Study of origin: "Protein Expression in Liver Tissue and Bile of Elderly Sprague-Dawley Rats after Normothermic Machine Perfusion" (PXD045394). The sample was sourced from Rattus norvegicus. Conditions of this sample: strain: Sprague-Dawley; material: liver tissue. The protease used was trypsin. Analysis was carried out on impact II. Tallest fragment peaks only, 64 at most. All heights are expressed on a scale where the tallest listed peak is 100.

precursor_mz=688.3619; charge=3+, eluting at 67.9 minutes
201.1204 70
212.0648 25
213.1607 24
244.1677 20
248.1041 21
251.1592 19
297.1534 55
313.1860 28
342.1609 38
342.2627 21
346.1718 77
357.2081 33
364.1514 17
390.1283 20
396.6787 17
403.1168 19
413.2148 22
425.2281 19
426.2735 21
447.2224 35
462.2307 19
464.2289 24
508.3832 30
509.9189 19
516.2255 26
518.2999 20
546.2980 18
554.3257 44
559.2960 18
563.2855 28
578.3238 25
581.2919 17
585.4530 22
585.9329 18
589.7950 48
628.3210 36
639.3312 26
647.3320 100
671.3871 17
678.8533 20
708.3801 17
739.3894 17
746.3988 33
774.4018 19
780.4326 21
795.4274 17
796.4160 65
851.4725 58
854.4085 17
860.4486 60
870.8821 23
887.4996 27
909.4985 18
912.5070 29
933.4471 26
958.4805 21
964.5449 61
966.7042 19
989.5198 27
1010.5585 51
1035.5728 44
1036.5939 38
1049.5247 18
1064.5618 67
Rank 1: AGIAQLYGIAGSTNVTGDQVK - probable
Explained intensity: 18%; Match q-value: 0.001; Protein: Fructose-1,6-bisphosphatase 1 (Fbp1, P19112); Location: 52-72; Observed mass: 2062.064 Da; Peptide ends: one end was not made by the enzyme
Peaks accounted for:
- 313.1860: b4
- 357.2081: y3-NH3
- 546.2980: y5
- 554.3257: b6
- 647.3320: y6
- 746.3988: y7
- 774.4018: b8
- 860.4486: y8
- 887.4996: b9